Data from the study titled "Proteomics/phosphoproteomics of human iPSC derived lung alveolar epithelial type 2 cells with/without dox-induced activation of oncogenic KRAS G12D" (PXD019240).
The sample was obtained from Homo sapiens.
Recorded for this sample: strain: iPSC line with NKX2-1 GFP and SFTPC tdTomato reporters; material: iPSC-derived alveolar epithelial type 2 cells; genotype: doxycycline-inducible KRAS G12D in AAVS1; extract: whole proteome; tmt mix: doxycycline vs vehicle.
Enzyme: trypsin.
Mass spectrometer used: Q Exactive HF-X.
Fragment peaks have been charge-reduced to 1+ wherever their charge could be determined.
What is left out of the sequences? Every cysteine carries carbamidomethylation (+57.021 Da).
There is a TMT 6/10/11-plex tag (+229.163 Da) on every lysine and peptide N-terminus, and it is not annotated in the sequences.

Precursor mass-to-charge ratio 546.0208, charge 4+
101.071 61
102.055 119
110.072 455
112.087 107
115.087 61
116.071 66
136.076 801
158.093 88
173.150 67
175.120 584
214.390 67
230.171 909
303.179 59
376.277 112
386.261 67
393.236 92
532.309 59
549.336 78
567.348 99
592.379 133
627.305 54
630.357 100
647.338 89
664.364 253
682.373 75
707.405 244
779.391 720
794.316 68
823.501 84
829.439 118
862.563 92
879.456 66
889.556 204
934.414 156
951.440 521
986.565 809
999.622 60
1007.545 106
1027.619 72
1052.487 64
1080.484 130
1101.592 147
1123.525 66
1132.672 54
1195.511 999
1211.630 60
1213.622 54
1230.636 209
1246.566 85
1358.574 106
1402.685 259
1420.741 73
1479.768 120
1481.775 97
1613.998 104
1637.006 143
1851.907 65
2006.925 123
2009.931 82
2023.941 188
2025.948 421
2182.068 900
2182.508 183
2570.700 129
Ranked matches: {"YRDDGDEDYYKQR": "confident"}
PTMs: only the fixed ones; Molecular formula: C89[13C]8H143N23[15N]2O32; Intensity explained: 58%; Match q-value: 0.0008; Species: Homo sapiens; Observed mass: 2180.054 Da; Order not shown by the fragments: G5-D6, Y10-K11
Annotated peaks: 1195.511 [b8], 230.171 [cleaved tag], 986.565 [y5], 136.076 [imm(Y)], 779.391 [b4], 175.120 [y1], 951.440 [b6], 1402.685 [y9], 664.364 [b3], 1230.636 [y7], 934.414 [b6-NH3], 1101.592 [y6], 1080.484 [b7], 102.055 [imm(E)], 112.087 [imm(R-NH3)], 1358.574 [b9], 393.236 [b1], 647.338 [b3-NH3], 158.093 [y1-NH3], 823.501 [y4], 549.336 [b2], 1052.487 [a7], 101.071 [imm(Q)], 303.179 [y2], 532.309 [b2-NH3]